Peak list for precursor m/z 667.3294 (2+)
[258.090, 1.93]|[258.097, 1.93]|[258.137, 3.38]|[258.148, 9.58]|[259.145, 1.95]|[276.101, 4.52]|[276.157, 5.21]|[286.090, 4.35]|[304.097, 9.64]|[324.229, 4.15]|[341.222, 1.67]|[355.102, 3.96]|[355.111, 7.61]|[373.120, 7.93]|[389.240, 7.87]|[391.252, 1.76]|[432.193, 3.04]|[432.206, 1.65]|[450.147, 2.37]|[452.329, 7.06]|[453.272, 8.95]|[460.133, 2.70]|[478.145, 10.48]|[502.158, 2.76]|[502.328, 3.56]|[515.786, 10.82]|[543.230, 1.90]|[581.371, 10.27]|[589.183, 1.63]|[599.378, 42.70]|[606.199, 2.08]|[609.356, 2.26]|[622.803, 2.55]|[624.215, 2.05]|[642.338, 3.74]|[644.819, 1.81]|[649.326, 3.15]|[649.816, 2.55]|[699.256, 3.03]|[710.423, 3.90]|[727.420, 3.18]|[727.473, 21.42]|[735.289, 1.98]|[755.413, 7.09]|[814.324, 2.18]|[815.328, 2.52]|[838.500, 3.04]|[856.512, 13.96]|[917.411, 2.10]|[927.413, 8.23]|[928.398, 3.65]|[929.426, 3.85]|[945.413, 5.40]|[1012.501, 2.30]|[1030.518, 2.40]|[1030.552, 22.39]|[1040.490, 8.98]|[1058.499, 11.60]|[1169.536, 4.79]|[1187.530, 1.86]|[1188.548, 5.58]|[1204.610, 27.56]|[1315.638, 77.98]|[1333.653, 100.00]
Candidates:
1. EC(+71.04)C(+71.04)EKPLLEK (0.99)
Monoisotopic mass: 1332.6418 Da | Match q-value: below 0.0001 | Species: Homo sapiens | Precursor neutral mass: 1332.644 Da
Fragment assignments: 1333.653 [precursor], 599.378 [y5], 1204.610 [y9], 1030.552 [y8], 727.473 [y6], 856.512 [y7], 1058.499 [b8], 515.786 [y8²⁺], 478.145 [b3], 581.371 [y5-H2O], 304.097 [b2], 258.148 [y2-H2O], 1040.490 [b8-H2O], 453.272 [internal-PLLE], 927.413 [b7-H2O], 389.240 [y3], 945.413 [b7], 276.157 [y2], 1169.536 [b9-H2O], 276.101 [a2], 286.090 [b2-H2O], 324.229 [internal-PLL], 928.398 [b7-NH3], 502.328 [y4], 432.193 [internal-C(+71.04)EK], 838.500 [y7-H2O], 460.133 [b3-H2O], 450.147 [a3], 814.324 [b6-H2O], 735.289 [b5], 1187.530 [b9], 589.183 [b4-H2O]

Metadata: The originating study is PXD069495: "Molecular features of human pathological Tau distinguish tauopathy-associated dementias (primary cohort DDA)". The biological material was derived from Homo sapiens. Conditions of this sample: material: cerebral cortex; clinical group: Alzheimer disease; extract: sarkosyl-insoluble fraction. Digestion: trypsin. Instrument = timsTOF Pro.